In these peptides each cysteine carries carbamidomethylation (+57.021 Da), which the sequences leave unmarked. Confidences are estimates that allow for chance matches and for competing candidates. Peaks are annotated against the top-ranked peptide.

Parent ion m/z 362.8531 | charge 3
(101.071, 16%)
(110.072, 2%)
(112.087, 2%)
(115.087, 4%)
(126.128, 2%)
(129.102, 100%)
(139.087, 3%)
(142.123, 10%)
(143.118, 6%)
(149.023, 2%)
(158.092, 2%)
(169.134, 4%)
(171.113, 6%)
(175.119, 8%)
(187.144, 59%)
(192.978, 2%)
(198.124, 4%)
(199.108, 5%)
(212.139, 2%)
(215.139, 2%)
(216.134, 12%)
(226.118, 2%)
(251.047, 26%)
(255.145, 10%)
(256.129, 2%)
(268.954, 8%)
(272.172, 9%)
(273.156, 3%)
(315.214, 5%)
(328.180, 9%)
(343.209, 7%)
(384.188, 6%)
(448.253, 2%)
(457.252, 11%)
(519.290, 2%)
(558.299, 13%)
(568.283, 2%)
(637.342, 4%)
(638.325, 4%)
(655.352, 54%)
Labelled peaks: immonium R-NH3 = 112.087, y1-NH3 = 158.092, y1 = 175.119, y2-NH3 = 255.145, y2 = 272.172, b3 = 384.188, y8-H2O++ = 448.253, y8++ = 457.252, b6-H2O = 637.342, b6 = 655.352
Best hit: [Acetyl]-MPLSALCPR
Confidence: more likely than not, 65%
Lower-ranked matches: n/a
Neutral mass: 1085.537 Da

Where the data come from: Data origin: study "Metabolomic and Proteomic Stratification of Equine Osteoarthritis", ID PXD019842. The specimen is from Equus caballus. The sample: material: synovial fluid; extract: ProteoMiner depleted. Protease for the digest: trypsin. The instrument in this experiment was Q Exactive.